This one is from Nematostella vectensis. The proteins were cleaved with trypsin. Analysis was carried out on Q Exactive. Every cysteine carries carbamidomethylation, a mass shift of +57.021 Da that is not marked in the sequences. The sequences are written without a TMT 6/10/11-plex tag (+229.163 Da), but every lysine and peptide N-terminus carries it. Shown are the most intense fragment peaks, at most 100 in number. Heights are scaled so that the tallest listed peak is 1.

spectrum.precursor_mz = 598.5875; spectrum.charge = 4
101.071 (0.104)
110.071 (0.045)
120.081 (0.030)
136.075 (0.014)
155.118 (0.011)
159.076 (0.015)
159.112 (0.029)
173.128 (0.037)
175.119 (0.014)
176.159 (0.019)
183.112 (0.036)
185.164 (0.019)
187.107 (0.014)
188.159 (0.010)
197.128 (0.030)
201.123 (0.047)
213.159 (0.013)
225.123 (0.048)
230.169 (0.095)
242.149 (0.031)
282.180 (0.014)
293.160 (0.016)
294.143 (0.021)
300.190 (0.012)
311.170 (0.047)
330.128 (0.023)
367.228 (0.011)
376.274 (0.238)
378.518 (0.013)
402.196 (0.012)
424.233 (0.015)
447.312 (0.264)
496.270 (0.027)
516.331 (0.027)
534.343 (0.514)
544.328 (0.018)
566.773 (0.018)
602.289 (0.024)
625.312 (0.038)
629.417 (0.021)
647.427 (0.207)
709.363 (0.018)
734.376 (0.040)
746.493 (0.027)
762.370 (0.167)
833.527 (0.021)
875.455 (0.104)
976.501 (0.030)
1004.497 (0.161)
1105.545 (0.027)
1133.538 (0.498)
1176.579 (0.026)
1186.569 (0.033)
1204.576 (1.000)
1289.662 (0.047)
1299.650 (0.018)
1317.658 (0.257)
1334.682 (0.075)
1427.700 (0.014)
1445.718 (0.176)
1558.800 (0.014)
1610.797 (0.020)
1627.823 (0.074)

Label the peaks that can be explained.
376.274: y(1) +K
447.312: y(2) +A
534.343: y(3) +S
647.427: y(4) +L
746.493: y(5) +V
833.527: y(6) +S
367.228: b(1) +H
496.270: b(2) +E
625.312: b(3) +E
762.370: b(4) +H
875.455: b(5) +L
1004.497: b(6) +E
1133.538: b(7) +E
378.518: b(7)^3+
1204.576: b(8) +A
402.196: b(8)^3+
1317.658: b(9) +L
1445.718: b(10) +Q
1558.800: b(11) +L
516.331: y(3)-H2O
629.417: y(4)-H2O
1186.569: b(8)-H2O
1299.650: b(9)-H2O
1427.700: b(10)-H2O
1627.823: b(12)-H2O
734.376: a(4)
976.501: a(6)
1105.545: a(7)
1176.579: a(8)
1289.662: a(9)
159.076: internal SA
159.112: internal SV-CO
173.128: internal LS-CO
183.112: internal LS-H2O
185.164: internal VL-CO
187.107: internal SV
201.123: internal LS
213.159: internal VL
242.149: internal LQ
282.180: internal LSV-H2O
300.190: internal LSV
330.128: internal EEA
101.071: Q immonium
110.071: H immonium
230.169: tag ion

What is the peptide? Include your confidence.
1. HEEHLEEALQLSVLSAK [very strong]

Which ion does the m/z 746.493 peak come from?
m/z 746.493 is y(5): the last 5 residues (VLSAK), charge 1+.

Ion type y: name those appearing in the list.
y1, y2, y3, y4, y5 and y6.

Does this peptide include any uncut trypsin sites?
None.